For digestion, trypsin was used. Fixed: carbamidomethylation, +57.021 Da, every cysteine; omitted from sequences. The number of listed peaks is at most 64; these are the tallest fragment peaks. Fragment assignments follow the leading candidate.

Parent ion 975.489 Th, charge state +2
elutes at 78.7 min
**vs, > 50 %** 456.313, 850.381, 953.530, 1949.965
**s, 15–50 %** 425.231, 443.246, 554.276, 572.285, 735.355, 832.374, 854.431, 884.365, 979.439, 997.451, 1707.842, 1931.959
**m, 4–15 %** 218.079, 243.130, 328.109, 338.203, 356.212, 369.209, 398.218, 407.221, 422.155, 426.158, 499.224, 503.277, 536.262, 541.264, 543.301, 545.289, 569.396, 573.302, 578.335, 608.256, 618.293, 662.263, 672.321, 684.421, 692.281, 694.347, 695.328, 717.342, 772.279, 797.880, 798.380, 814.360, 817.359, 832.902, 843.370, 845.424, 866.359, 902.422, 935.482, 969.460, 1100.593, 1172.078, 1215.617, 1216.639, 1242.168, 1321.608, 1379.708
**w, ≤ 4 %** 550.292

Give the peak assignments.
456.313 y4; 569.396 y5; 684.421 y6; 953.530 y9; 1100.593 y10; 1215.617 y11; 797.880 y14 2+; 1707.842 y15; 854.431 y15 2+; 243.130 b2; 356.212 b3; 443.246 b4; 572.285 b5; 735.355 b6; 850.381 b7; 997.451 b8; 845.424 y15-H2O 2+; 338.203 b3-H2O; 425.231 b4-H2O; 554.276 b5-H2O; 717.342 b6-H2O; 832.374 b7-H2O; 979.439 b8-H2O; 1949.965 prec; 798.380 y14 2+ 13C

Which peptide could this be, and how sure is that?
ELLSEYDFPGDDIPVIK, 99%

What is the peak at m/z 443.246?
The peak at m/z 443.246 comes from b4, that is, the first 4 residues (ELLS), charge 1+.

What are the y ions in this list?
y4, y5, y6, y9, y10, y11, y14 and y15.